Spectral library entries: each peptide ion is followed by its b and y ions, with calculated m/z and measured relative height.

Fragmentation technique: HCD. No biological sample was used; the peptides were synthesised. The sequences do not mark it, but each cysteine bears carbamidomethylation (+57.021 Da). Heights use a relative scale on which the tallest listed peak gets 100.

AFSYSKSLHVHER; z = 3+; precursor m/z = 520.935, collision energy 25
175.119; I=2 y1+
219.113; I=14 b2+
221.114; I=1 y3++
270.648; I=2 y4++
304.162; I=1 y2+
306.145; I=4 b3+
339.178; I=3 y5++
395.720; I=1 y6++
439.236; I=2 y7++
441.220; I=7 y3+
442.729; I=1 b8++
503.283; I=4 y8++
511.259; I=5 b9++
540.289; I=6 y4+
546.799; I=16 y9++
560.793; I=1 b10++
628.331; I=18 y10++
629.322; I=2 b11++
671.847; I=100 y11++
677.348; I=3 y5+
693.844; I=1 b12++
745.381; I=5 y12++
771.367; I=1 b7+
790.432; I=1 y6+
877.464; I=3 y7+
884.451; I=1 b8+
1021.510; I=1 b9+
1092.591; I=1 y9+
1120.579; I=1 b10+

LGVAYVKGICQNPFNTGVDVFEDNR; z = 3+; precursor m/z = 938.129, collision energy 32
171.113; I=19 b2+
175.119; I=12 y1+
270.181; I=40 b3+
289.162; I=100 y2+
341.218; I=23 b4+
404.189; I=20 y3+
504.282; I=26 b5+
531.294; I=1 b10++
533.231; I=20 y4+
576.270; I=1 y10++
595.324; I=3 b11++
603.350; I=17 b6+
652.345; I=10 b12++
680.300; I=46 y5+
700.871; I=3 b13++
731.445; I=6 b7+
755.352; I=13 y13++
779.368; I=48 y6+
788.466; I=13 b8+
812.374; I=1 y14++
831.427; I=2 b15++
876.403; I=1 y15++
881.951; I=1 b16++
894.395; I=62 y7+
901.551; I=17 b9+
993.464; I=19 y8+
1050.485; I=60 y9+
1061.581; I=7 b10+
1105.518; I=3 y19++
1151.533; I=41 y10+
1155.053; I=1 y20++
1189.640; I=8 b11+
1236.584; I=2 y21++
1265.576; I=48 y11+
1272.103; I=2 y22++
1303.683; I=27 b12+
1321.637; I=1 y23++
1412.644; I=12 y12+
1509.697; I=22 y13+
1547.804; I=2 b14+
1623.740; I=2 y14+

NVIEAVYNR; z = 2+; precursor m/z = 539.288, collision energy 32
175.119; I=10 y1+
214.119; I=58 b2+
289.162; I=3 y2+
327.203; I=13 b3+
432.732; I=1 y7++
452.225; I=14 y3+
456.245; I=3 b4+
482.267; I=1 y8++
527.282; I=2 b5+
551.294; I=14 y4+
622.331; I=44 y5+
751.373; I=71 y6+
864.457; I=100 y7+

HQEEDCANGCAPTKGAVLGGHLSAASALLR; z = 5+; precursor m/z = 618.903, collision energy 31
175.119; I=25 y1+
198.087; I=5 b3++
266.125; I=31 b2+
288.203; I=8 y2+
320.122; I=13 b5++
395.167; I=19 b3+
401.287; I=7 y3+
472.324; I=9 y4+
519.806; I=10 y10++
521.188; I=5 b9++
524.210; I=33 b4+
559.356; I=20 y5+
576.828; I=20 y12++
607.023; I=32 y19+++
630.393; I=19 y6+
630.702; I=13 y20+++
633.370; I=24 y13++
639.237; I=65 b5+
682.904; I=5 y14++
684.046; I=10 y21+++
701.430; I=24 y7+
703.053; I=30 y22+++
741.067; I=64 y23+++
746.933; I=23 y16++
764.746; I=19 y24+++
788.462; I=100 y8+
799.268; I=39 b6+
810.981; I=14 y17++
870.305; I=8 b7+
901.547; I=39 y9+
910.031; I=50 y19++
945.550; I=10 y20++
1038.605; I=6 y10+
1152.648; I=13 y12+

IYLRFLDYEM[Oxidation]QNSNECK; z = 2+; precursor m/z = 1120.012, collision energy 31
147.113; I=12 y1+
277.155; I=7 b2+
307.143; I=64 y2+
436.186; I=10 y3+
546.340; I=17 b4+
550.229; I=12 y4+
637.261; I=24 y5+
751.304; I=19 y6+
806.492; I=20 b6+
879.362; I=5 y7+
921.519; I=100 b7+
1026.398; I=7 y8+
1084.583; I=21 b8+
1213.625; I=47 b9+
1318.504; I=15 y10+
1360.661; I=13 b10+
1488.719; I=9 b11+
1602.762; I=7 b12+

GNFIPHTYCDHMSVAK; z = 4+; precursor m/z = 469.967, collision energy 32
147.113; I=29 y1+
172.072; I=32 b2+
218.150; I=22 y2+
317.218; I=4 y3+
319.140; I=9 b3+
336.679; I=9 y6++
404.250; I=16 y4+
450.197; I=50 y11+++
474.207; I=8 y8++
482.548; I=100 y12+++
520.243; I=5 y13+++
535.291; I=15 y5+
555.739; I=12 y9++
606.263; I=51 y10++
672.350; I=9 y6+
674.792; I=33 y11++
723.319; I=32 y12++
787.377; I=6 y7+
947.407; I=11 y8+
1110.471; I=8 y9+
1211.518; I=14 y10+

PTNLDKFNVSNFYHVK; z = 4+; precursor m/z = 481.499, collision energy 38
147.113; I=64 y1+
192.124; I=6 y3++
199.108; I=42 b2+
246.181; I=50 y2+
313.151; I=43 b3+
347.190; I=9 y5++
383.240; I=100 y3+
426.235; I=25 b4+
465.738; I=24 b8++
541.262; I=44 b5+
546.303; I=75 y4+
669.357; I=10 b6+
693.372; I=45 y5+
807.415; I=34 y6+
816.425; I=14 b7+
894.447; I=60 y7+
1107.558; I=13 y9+

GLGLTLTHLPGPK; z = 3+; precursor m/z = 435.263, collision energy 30
147.113; I=2 y1+
171.113; I=48 b2+
228.134; I=10 b3+
244.166; I=14 y2+
301.187; I=10 y3+
324.695; I=11 y6++
341.218; I=1 b4+
375.219; I=25 y7++
398.240; I=100 y4+
431.761; I=16 y8++
482.285; I=49 y9++
511.324; I=24 y5+
538.827; I=9 y10++
567.338; I=70 y11++
648.383; I=33 y6+
749.430; I=60 y7+
862.515; I=23 y8+
963.562; I=22 y9+

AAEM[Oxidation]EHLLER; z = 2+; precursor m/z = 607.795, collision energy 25
143.081; I=21 b2+
175.119; I=33 y1+
272.124; I=16 b3+
304.162; I=26 y2+
334.198; I=4 y5++
398.719; I=1 y6++
417.246; I=43 y3+
419.159; I=11 b4+
472.237; I=43 y7++
530.330; I=35 y4+
536.758; I=100 y8++
548.202; I=11 b5+
572.277; I=62 y9++
667.389; I=49 y5+
685.261; I=19 b6+
796.431; I=31 y6+
798.345; I=18 b7+
911.429; I=10 b8+
943.467; I=15 y7+
1040.472; I=15 b9+
1072.509; I=9 y8+

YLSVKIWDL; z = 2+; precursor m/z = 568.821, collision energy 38
132.102; I=85 y1+
247.129; I=48 y2+
277.155; I=100 b2+
364.187; I=39 b3+
433.208; I=39 y3+
463.255; I=4 b4+
546.292; I=11 y4+
591.350; I=9 b5+
674.387; I=74 y5+
704.434; I=24 b6+
773.456; I=17 y6+
860.488; I=50 y7+
890.513; I=6 b7+
973.572; I=5 y8+
1005.540; I=6 b8+